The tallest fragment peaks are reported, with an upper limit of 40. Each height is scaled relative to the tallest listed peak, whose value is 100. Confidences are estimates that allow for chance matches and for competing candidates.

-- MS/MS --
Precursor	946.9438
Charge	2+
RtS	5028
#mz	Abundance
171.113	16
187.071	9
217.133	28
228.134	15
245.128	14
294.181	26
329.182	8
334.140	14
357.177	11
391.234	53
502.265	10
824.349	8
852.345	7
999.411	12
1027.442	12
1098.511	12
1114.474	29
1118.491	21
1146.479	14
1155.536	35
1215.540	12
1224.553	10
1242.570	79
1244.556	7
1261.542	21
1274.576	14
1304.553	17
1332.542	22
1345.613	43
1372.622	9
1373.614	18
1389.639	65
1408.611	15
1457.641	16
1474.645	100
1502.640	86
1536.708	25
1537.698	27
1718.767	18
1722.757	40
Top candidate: no reliable match

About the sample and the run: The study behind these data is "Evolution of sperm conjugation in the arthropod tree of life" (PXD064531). Sample details: organism: Cuerna striata; material: spermatostyles (pooled from several males); extract: SDS-PAGE gel slice, in-gel tryptic digest; fraction: gel slice 2. enzyme=trypsin. Acquisition was done on Orbitrap Fusion Lumos.